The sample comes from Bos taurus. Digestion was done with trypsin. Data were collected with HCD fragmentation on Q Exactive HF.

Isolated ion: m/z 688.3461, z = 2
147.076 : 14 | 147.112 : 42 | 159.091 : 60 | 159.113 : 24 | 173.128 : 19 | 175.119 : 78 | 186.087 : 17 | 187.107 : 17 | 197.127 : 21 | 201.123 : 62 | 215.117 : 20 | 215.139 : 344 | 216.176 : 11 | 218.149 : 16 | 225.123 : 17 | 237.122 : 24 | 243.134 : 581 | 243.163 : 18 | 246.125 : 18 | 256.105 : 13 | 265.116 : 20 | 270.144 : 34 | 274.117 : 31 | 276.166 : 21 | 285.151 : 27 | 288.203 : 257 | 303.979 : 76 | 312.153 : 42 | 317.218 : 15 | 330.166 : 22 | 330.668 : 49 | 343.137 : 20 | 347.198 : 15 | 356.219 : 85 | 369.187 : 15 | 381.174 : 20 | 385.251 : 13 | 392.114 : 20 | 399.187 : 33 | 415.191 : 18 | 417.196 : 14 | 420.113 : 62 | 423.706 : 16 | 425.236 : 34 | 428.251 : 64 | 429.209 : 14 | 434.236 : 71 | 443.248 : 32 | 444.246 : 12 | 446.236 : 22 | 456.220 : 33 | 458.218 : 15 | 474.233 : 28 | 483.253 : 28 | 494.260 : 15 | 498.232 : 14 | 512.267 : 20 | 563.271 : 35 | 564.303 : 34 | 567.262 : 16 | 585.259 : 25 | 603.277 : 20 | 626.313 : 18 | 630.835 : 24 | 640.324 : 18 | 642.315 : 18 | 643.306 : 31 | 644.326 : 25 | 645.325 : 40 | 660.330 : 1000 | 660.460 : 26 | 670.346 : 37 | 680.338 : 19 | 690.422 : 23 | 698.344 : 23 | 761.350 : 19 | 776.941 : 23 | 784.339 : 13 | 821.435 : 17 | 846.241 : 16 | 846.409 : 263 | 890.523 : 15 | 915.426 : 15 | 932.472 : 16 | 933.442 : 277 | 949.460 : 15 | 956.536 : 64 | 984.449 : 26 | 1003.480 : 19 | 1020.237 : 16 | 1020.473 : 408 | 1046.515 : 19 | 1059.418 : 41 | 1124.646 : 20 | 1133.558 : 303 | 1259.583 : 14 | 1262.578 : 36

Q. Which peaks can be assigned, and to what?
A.
175.119: y1 +R
276.166: y2 +T
347.198: y3 +A
434.236: y4 +S
563.271: y5 +E
660.330: y6 +P
330.668: y6++
846.409: y7 +W
423.706: y7++
933.442: y8 +S
1020.473: y9 +S
1133.558: y10 +L
243.134: b2 +LE
356.219: b3 +L
443.248: b4 +S
642.315: y6-H2O
643.306: y6-NH3
415.191: y7-NH3++
915.426: y8-H2O
458.218: y8-H2O++
225.123: b2-H2O
425.236: b4-H2O
512.267: b5-H2O
698.344: b6-H2O
215.139: a2
173.128: internal LS-CO
201.123: internal LS
246.125: internal SW-CO
274.117: internal SW
312.153: internal ELS-H2O
330.166: internal ELS
417.196: internal ELSS
474.233: internal LSSW
159.091: immonium W

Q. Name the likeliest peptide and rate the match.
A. LELSSWPESATR (prob. 0.99)